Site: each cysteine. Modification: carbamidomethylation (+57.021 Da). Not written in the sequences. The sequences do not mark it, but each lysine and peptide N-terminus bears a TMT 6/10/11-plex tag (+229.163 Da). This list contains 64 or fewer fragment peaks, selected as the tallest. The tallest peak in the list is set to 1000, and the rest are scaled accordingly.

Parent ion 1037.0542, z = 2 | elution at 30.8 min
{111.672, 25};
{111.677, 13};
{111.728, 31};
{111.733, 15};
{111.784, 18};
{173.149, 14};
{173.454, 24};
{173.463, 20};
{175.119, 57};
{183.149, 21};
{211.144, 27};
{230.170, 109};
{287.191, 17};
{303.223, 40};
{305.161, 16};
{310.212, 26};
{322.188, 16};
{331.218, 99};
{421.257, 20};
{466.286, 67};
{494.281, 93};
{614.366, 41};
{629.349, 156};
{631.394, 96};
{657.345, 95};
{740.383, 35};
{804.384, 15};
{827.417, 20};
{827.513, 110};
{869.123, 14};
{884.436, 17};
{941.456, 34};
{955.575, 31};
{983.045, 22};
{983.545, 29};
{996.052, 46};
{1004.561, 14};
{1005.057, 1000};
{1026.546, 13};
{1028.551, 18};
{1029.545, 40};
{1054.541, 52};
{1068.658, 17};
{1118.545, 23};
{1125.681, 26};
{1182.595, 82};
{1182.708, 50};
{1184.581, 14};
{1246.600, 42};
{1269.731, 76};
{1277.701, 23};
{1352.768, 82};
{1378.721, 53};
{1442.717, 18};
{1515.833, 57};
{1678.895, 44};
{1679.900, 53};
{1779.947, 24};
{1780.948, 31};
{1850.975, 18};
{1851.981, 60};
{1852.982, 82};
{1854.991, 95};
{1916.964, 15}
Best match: TYYM[Oxidation]SGGLQPVPIVFR, 99%
Modified residues: oxidation on M4
Monoisotopic mass: 2072.0968 Da
Share of listed intensity explained: 79%
Cleavages seen: 13 of 15
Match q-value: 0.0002
Taxon: Homo sapiens
Neutral mass: 2072.094 Da
Peak annotations: 175.119: y1 | 230.170: whole tag | 303.223: a1 | 305.161: y2-NH3 | 310.212: VPI internal | 322.188: y2 | 331.218: b1 | 421.257: y3 | 466.286: a2 | 494.281: b2 | 614.366: y5-NH3 | 629.349: a3 | 631.394: y5 | 657.345: b3 | 740.383: b4-CH4SO | 804.384: b4 | 827.417: b5-CH4SO | 827.513: y7 | 884.436: b6-CH4SO | 941.456: b7-CH4SO | 955.575: y8 | 1005.057: parent-CH4SO++ | 1028.551: parent-NH3++ | 1054.541: b8-CH4SO | 1068.658: y9 | 1118.545: b8 | 1125.681: y10 | 1182.595: b9-CH4SO | 1182.708: y11 | 1246.600: b9 | 1269.731: y12 | 1352.768: y13-CH4SO | 1378.721: b11-CH4SO | 1442.717: b11 | 1515.833: y14-CH4SO | 1678.895: y15-CH4SO | 1679.900: y15-CH4SO isotope

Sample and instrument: Organism: Homo sapiens. The peptides result from digestion with trypsin. The instrument in this experiment was Orbitrap Fusion; ions were fragmented by HCD.